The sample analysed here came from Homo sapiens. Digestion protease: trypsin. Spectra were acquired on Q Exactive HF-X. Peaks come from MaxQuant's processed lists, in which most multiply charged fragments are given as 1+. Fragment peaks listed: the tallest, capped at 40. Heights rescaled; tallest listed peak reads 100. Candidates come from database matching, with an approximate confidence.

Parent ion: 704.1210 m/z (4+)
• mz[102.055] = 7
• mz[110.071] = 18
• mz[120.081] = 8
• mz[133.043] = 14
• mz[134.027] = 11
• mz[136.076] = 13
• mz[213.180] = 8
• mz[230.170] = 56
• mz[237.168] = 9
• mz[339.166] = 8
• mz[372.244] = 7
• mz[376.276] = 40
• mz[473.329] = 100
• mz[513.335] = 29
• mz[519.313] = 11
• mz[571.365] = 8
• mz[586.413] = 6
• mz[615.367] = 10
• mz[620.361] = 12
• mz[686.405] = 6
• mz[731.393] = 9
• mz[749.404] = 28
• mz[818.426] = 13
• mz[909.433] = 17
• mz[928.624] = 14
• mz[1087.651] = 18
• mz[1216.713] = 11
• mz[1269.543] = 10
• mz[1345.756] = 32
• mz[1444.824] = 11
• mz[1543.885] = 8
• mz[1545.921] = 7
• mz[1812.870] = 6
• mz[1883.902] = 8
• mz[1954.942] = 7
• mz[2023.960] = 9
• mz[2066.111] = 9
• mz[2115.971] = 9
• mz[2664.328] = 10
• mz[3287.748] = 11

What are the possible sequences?
(+229.16)-AAFTEC(+57.02)C(+57.02)Q(+0.98)AADK(+229.16)AAC(+57.02)LLPK(+229.16) [95%]

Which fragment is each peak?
{"102.055": "immonium E", "120.081": "immonium F", "133.043": "immonium C(cam)", "230.170": "cleaved tag", "237.168": "y2^2+", "372.244": "b2", "376.276": "y1", "473.329": "y2", "519.313": "b3", "586.413": "y3", "615.367": "internal AADK(+229.16)", "620.361": "b4", "731.393": "b5-H2O", "749.404": "b5", "909.433": "b6", "1269.543": "b9", "1812.870": "b12", "1883.902": "b13", "1954.942": "b14"}

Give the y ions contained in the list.
y1, y2 and y3.

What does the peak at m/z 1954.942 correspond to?
It is b14 at m/z 1954.942: the first 14 residues (AAFTECCQAADKAA), charge 1+.

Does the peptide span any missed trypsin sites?
Missed sites: 1, after K12.